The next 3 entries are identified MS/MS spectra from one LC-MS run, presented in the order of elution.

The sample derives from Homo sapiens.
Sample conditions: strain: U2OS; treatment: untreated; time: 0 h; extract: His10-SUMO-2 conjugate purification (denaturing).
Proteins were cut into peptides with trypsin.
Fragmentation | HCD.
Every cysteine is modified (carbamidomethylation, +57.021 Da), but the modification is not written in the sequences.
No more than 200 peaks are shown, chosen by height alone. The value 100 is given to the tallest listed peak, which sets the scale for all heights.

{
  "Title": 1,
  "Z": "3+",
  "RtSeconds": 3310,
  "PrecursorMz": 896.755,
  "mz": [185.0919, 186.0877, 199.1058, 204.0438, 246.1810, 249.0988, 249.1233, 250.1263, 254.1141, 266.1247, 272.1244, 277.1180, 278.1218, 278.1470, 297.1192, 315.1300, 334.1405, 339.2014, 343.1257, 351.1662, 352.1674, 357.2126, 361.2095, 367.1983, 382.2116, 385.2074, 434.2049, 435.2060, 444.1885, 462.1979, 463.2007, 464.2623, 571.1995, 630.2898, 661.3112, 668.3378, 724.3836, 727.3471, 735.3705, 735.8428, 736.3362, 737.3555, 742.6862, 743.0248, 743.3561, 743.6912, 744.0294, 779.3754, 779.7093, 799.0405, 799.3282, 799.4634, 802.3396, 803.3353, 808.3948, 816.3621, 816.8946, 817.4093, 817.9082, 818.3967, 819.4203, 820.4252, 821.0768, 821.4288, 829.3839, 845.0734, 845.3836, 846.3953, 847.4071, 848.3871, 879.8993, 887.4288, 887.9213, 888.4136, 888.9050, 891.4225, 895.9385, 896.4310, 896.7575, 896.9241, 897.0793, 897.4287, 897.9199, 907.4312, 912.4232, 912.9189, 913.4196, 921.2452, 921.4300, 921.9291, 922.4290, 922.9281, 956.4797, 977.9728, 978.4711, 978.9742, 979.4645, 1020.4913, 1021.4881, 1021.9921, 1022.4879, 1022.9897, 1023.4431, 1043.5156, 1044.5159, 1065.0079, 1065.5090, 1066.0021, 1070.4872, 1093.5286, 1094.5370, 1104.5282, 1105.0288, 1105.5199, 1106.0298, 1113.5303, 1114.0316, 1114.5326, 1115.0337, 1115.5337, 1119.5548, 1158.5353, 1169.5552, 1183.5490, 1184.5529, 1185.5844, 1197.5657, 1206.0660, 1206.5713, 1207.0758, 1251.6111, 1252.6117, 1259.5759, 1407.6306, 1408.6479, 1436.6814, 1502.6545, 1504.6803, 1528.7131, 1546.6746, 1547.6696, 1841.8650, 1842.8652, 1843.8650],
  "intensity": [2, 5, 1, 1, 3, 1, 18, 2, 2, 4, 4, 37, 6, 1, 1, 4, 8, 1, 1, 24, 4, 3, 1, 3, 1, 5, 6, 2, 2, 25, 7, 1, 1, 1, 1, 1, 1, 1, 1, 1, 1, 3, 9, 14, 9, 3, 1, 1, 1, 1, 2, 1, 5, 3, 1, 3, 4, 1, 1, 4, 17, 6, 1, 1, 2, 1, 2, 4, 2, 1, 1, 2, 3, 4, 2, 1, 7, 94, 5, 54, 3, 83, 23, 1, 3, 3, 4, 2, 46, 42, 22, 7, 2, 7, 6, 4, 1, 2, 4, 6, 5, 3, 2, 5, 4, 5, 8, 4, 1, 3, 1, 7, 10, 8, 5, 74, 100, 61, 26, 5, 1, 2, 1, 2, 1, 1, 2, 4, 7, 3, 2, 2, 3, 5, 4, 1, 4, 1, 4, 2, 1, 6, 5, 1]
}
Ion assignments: 1114.03 y(21)++ M+1, 1113.53 y(21)++, 1114.53 y(21)++ M+2, 921.43 y(17)++, 921.93 y(17)++ M+1, 277.12 b(2)+, 1115.03 y(21)++ M+3, 462.20 b(4)+, 922.43 y(17)++ M+2, 249.12 a(2)+, 819.42 y(8)+, 1105.03 y(21)-H2O++ M+1, 1065.51 y(20)++ M+1, 334.14 b(3)+, 1206.57 y(23)++ M+1, 1104.53 y(21)-H2O++, 977.97 y(18)++, 922.93 y(17)++ M+3, 463.20 b(4)+ M+1, 434.20 a(4)+, 278.12 b(2)+ M+1, 1841.87 y(17)+, 820.43 y(8)+ M+1, 978.47 y(18)++ M+1, 1021.99 y(19)++ M+1, 1842.87 y(17)+ M+1, 186.09 internal GQ, 1065.01 y(20)++, 1022.49 y(19)++ M+2, 385.21 internal PSSL, 1043.52 y(10)+, 1066.00 y(20)++ M+2, 1021.49 y(19)++, 1206.07 y(23)++, 1502.65 y(14)+, 272.12 internal PSS, 315.13 internal EGQ, 913.42 y(17)-H2O++ M+2, 978.97 y(18)++ M+2, 1044.52 y(10)+ M+1, 846.40 b(8)+, 1207.08 y(23)++ M+2, 246.18 y(2)+, 912.92 y(17)-H2O++ M+1, 816.36 y(15)++, 1259.58 y(12)+, 1022.99 y(19)++ M+3, 912.42 y(17)-H2O++, 829.38 b(8)-NH3+, 1197.57 y(23)-NH3++, 254.11 internal PSS-H2O, 956.48 y(9)+, 444.19 b(4)-H2O+, 1158.54 y(11)+, 435.21 a(4)+ M+1, 250.13 a(2)+ M+1, 185.09 internal PS, 1185.58 b(11)+, 297.12 internal EGQ-H2O, 1843.87 y(17)+ M+2, 1070.49 b(20)++, 821.43 y(8)+ M+2, 630.29 y(12)++
Suggested sequence: FEGQPSSLPLENETDSHPSSSNTVK with an M+1 precursor
Confidence in the match: 0.90
PTMs: none

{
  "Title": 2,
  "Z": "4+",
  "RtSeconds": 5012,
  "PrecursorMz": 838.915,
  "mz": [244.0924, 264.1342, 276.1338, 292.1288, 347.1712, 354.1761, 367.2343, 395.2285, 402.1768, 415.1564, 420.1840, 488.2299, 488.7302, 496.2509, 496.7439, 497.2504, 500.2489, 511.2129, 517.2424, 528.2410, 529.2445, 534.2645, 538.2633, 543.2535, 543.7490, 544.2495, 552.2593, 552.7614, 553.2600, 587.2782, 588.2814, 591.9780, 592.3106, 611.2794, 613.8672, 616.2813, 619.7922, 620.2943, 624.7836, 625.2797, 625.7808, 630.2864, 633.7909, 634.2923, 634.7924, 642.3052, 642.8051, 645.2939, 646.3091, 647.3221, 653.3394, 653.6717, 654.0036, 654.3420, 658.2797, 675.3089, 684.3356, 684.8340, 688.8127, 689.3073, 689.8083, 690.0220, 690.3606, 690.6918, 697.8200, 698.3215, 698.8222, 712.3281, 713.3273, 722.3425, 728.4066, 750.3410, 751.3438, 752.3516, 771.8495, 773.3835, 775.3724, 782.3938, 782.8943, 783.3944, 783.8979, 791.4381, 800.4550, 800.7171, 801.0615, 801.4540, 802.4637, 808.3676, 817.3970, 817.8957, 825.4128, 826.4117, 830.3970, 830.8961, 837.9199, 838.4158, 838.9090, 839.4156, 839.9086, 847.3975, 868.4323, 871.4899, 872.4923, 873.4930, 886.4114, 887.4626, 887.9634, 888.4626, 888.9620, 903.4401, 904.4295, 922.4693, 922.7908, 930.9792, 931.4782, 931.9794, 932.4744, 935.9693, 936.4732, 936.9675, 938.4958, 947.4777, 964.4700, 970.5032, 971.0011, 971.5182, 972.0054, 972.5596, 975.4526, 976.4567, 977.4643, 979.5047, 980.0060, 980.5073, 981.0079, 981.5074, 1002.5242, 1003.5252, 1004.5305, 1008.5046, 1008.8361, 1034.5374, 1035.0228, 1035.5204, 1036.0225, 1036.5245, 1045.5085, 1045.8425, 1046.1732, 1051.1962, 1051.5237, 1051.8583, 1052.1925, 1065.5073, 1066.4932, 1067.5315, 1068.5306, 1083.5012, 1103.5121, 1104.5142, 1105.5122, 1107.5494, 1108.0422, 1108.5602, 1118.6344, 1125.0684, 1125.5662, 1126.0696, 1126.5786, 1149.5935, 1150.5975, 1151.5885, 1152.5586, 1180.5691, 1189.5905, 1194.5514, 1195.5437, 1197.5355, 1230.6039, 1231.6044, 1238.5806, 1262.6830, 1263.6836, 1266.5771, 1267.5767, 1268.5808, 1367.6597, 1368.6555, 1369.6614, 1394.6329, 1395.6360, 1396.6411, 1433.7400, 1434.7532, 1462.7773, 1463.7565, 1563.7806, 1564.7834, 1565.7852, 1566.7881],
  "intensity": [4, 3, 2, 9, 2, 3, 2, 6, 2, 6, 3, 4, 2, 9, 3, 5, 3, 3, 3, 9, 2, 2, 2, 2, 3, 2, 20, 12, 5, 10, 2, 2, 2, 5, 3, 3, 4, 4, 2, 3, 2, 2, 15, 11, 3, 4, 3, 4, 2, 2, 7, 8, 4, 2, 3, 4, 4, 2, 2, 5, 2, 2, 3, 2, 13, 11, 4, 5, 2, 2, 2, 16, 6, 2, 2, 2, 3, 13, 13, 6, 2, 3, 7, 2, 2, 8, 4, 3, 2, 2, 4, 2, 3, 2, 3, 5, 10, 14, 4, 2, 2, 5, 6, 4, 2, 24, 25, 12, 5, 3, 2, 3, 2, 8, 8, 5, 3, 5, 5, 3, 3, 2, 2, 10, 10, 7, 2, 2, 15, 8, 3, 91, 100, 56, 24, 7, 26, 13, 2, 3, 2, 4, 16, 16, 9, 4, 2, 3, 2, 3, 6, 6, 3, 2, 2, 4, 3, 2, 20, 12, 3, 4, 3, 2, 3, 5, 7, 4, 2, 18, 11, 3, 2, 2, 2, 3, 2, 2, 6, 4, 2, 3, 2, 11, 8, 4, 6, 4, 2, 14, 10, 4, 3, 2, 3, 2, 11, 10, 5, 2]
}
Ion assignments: 980.01 y(17)++ M+1, 979.50 y(17)++, 980.51 y(17)++ M+2, 887.96 y(15)++ M+1, 887.46 y(15)++, 981.01 y(17)++ M+3, 1103.51 b(9)+, 552.26 b(9)++, 750.34 b(6)+, 1035.02 y(18)-NH3++, 1035.52 y(18)-NH3++ M+1, 975.45 b(8)+, 633.79 b(10)++, 1394.63 b(11)+, 697.82 b(11)++, 782.39 y(13)++, 782.89 y(13)++ M+1, 888.46 y(15)++ M+2, 552.76 b(9)++ M+1, 1104.51 b(9)+ M+1, 1563.78 y(13)+, 634.29 b(10)++ M+1, 1266.58 b(10)+, 698.32 b(11)++ M+1, 971.00 y(17)-H2O++ M+1, 587.28 b(5)+, 1564.78 y(13)+ M+1, 1395.64 b(11)+ M+1, 970.50 y(17)-H2O++, 292.13 internal QY, 496.25 y(4)+, 1036.02 y(18)-NH3++ M+2, 930.98 y(16)++, 653.67 y(17)+++ M+1, 976.46 b(8)+ M+1, 1267.58 b(10)+ M+1, 931.48 y(16)++ M+1, 653.34 y(17)+++, 1125.57 y(19)++ M+1, 751.34 b(6)+ M+1, 1367.66 y(11)+, 783.39 y(13)++ M+2, 1051.86 y(26)+++ M+2, 1051.52 y(26)+++ M+1, 395.23 internal PSPL, 1230.60 y(10)+, 712.33 y(6)+, 1125.07 y(19)++, 689.31 b(11)-NH3++, 611.28 y(5)+, 888.96 y(15)++ M+3, 931.98 y(16)++ M+2, 1565.79 y(13)+ M+2, 553.26 b(9)++ M+2, 497.25 internal PVHY, 488.23 b(8)++, 698.82 b(11)++ M+2, 1067.53 y(9)+, 1126.07 y(19)++ M+2, 1036.52 y(18)-NH3++ M+3, 1368.66 y(11)+ M+1, 825.41 y(7)+, 1231.60 y(10)+ M+1, 1396.64 b(11)+ M+2, 1034.54 y(18)-H2O++, 684.34 y(11)++, 654.00 y(17)+++ M+2, 1268.58 b(10)+ M+2, 543.75 b(9)-NH3++, 1105.51 b(9)+ M+2, 264.13 internal QY-CO, 634.79 b(10)++ M+2, 977.46 b(8)+ M+2, 1068.53 y(9)+ M+1, 625.28 b(10)-NH3++, 938.50 y(8)+, 1052.19 y(26)+++ M+3, 517.24 internal YPQQ, 354.18 internal PQQ, 932.47 y(16)++ M+3, 1051.20 y(26)+++, 488.73 b(8)++ M+1, 689.81 b(11)-NH3++ M+1, 783.90 y(13)++ M+3, 543.25 b(9)-H2O++, 684.83 y(11)++ M+1, 588.28 b(5)+ M+1, 591.98 y(15)+++, 688.81 b(11)-H2O++, 625.78 b(10)-NH3++ M+1, 1126.58 y(19)++ M+3, 1566.79 y(13)+ M+3, 529.24 internal VHYE, 752.35 b(6)+ M+2, 592.31 y(15)+++ M+1, 654.34 y(17)+++ M+3, 1238.58 a(10)+, 544.25 b(9)-NH3++ M+1, 722.34 a(6)+, 826.41 y(7)+ M+1, 713.33 y(6)+ M+1, 1369.66 y(11)+ M+2, 886.41 b(15)-NH3++, 773.38 y(13)-H2O++, 847.40 b(7)+, 624.78 b(10)-H2O++
Suggested sequence: AEETRYPQQYQPSPLPVHYELLTDGYTR with an M+1 precursor
Confidence in the match: 0.90
PTMs: none

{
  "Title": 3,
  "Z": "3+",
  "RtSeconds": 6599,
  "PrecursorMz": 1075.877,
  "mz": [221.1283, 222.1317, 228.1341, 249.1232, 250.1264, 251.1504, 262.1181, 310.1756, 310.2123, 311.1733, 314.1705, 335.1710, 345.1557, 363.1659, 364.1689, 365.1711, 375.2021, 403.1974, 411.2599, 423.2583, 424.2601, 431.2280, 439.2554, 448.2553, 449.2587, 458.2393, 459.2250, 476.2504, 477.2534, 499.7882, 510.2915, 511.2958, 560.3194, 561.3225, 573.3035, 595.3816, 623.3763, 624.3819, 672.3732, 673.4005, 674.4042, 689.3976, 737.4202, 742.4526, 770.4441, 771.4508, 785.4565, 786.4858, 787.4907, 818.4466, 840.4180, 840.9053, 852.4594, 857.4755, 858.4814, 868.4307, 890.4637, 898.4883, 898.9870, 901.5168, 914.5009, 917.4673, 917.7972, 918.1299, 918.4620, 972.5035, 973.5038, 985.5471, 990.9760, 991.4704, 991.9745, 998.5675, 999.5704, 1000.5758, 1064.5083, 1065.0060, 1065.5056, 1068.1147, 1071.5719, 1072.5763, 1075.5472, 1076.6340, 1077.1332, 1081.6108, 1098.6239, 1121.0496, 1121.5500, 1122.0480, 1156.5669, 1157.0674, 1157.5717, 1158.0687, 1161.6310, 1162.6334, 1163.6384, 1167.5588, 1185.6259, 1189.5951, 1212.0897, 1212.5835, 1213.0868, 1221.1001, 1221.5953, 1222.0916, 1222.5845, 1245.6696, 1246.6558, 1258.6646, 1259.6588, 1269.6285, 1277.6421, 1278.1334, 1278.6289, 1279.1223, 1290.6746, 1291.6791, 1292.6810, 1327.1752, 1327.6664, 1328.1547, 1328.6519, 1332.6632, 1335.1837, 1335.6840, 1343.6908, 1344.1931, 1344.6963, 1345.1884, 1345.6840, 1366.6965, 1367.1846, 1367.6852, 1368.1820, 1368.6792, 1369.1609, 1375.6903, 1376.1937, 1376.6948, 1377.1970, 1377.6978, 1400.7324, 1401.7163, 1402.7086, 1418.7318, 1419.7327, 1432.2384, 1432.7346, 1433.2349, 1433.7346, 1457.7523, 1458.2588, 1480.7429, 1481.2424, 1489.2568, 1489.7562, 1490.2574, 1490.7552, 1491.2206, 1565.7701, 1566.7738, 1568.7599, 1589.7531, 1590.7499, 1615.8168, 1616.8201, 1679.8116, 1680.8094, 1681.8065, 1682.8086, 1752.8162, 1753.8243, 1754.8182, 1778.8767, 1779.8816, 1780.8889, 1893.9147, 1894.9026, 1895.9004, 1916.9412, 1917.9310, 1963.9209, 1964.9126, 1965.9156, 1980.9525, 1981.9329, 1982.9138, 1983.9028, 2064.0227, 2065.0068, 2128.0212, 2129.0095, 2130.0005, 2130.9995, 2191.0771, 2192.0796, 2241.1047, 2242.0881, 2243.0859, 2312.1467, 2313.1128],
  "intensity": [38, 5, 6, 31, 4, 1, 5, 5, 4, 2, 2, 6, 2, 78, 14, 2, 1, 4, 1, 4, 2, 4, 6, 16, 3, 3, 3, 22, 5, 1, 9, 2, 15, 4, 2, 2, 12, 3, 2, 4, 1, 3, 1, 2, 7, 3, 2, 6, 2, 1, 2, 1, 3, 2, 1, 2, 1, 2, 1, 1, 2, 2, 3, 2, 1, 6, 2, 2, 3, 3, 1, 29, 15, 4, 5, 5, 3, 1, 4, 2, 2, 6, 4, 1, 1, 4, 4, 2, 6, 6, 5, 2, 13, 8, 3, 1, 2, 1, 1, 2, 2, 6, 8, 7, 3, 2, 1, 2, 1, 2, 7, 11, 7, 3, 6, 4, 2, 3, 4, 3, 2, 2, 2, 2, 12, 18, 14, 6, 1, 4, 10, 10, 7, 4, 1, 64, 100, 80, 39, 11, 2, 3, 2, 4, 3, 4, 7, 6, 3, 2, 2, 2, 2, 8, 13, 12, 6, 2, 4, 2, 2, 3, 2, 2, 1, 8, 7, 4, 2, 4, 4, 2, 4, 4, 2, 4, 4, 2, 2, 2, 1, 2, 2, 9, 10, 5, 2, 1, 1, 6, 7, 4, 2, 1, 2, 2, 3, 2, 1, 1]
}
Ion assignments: 1376.19 y(23)++ M+1, 1376.69 y(23)++ M+2, 363.17 b(3)+, 1375.69 y(23)++, 1377.20 y(23)++ M+3, 221.13 a(2)+, 249.12 b(2)+, 998.57 y(8)+, 476.25 b(4)+, 1344.19 y(23)-CH4SO++ M+1, 448.26 a(4)+, 560.32 y(4)+, 999.57 y(8)+ M+1, 1344.70 y(23)-CH4SO++ M+2, 364.17 b(3)+ M+1, 1161.63 y(9)+, 1489.76 y(25)++ M+1, 1490.26 y(25)++ M+2, 1343.69 y(23)-CH4SO++, 623.38 internal PVLEAL, 1278.13 y(21)++ M+1, 1367.69 y(23)-NH3++ M+1, 1367.18 y(23)-NH3++, 510.29 internal PVLEA, 1980.95 y(16)+, 1221.60 y(20)++ M+1, 1162.63 y(9)+ M+1, 1679.81 y(13)+, 1489.26 y(25)++, 1278.63 y(21)++ M+2, 1432.73 y(24)++ M+1, 1277.64 y(21)++, 1680.81 y(13)+ M+1, 1368.18 y(23)-NH3++ M+2, 1222.09 y(20)++ M+2, 2129.01 y(17)+ M+1, 228.13 internal NL, 335.17 a(3)+, 786.49 y(6)+, 1345.19 y(23)-CH4SO++ M+3, 2128.02 y(17)+, 1490.76 y(25)++ M+3, 439.26 internal PVLE, 1221.10 y(20)++, 1290.67 y(10)+, 1156.57 y(19)++, 1157.07 y(19)++ M+1, 1433.23 y(24)++ M+2, 262.12 internal FN, 477.25 b(4)+ M+1, 1065.01 y(17)++ M+1, 1064.51 y(17)++, 222.13 a(2)+ M+1, 1157.57 y(19)++ M+2, 310.18 y(2)+, 1121.55 y(18)++ M+1, 1432.24 y(24)++, 561.32 y(4)+ M+1, 673.40 y(5)+, 1778.88 y(14)+, 250.13 b(2)+ M+1, 1366.70 y(23)-H2O++, 1327.67 y(22)++ M+1, 423.26 y(3)+, 1000.58 y(8)+ M+2, 1291.68 y(10)+ M+1, 2130.00 y(17)+ M+2, 1893.91 y(15)+, 1779.88 y(14)+ M+1, 310.21 internal LPV, 1368.68 y(23)-NH3++ M+3, 1681.81 y(13)+ M+2, 1418.73 y(11)+, 1894.90 y(15)+ M+1, 1121.05 y(18)++, 1565.77 y(12)+, 1065.51 y(17)++ M+2, 458.24 b(4)-H2O+, 1222.58 y(20)++ M+3, 624.38 internal PVLEAL M+1, 449.26 a(4)+ M+1, 1279.12 y(21)++ M+3, 1433.73 y(24)++ M+3, 1419.73 y(11)+ M+1, 1401.72 y(11)-NH3+, 1327.18 y(22)++, 689.40 internal PDLIHI, 991.47 y(16)++ M+1, 1163.64 y(9)+ M+2, 459.23 b(4)-NH3+, 990.98 y(16)++, 511.30 internal PVLEA M+1, 1566.77 y(12)+ M+1, 672.37 b(6)+, 1212.58 y(20)-NH3++, 787.49 y(6)+ M+1, 1400.73 y(11)-H2O+, 1122.05 y(18)++ M+2, 2241.10 y(18)+, 1481.24 y(25)-NH3++ M+1, 1780.89 y(14)+ M+2, 314.17 internal LEA, 840.42 y(13)++, 1916.94 y(16)-CH4SO+, 1964.91 y(16)-NH3+ M+1, 1402.71 y(11)-NH3+ M+1, 1895.90 y(15)+ M+2, 1158.07 y(19)++ M+3, 365.17 b(3)+ M+2, 1213.09 y(20)-NH3++ M+1, 1917.93 y(16)-CH4SO+ M+1, 2131.00 y(17)+ M+3, 985.55 b(9)+, 1615.82 y(13)-CH4SO+, 785.46 b(7)+, 424.26 y(3)+ M+1, 573.30 b(5)+, 1480.74 y(25)-NH3++, 914.50 b(8)+, 1965.92 y(16)-NH3+ M+2, 345.16 b(3)-H2O+, 1292.68 y(10)+ M+2, 1682.81 y(13)+ M+3, 991.97 y(16)++ M+2, 1098.62 b(10)+, 901.52 y(7)+, 1616.82 y(13)-CH4SO+ M+1, 1963.92 y(16)-NH3+, 2064.02 y(17)-CH4SO+, 674.40 y(5)+ M+1, 251.15 internal IH, 499.79 y(8)++, 375.20 internal FNL, 2312.15 y(19)+, 1212.09 y(20)-H2O++
Suggested sequence: TFNLPVLEALFSDVNM[+15.9949]QEYPDLIHIYK
Confidence in the match: 0.99
PTMs: oxidation on M16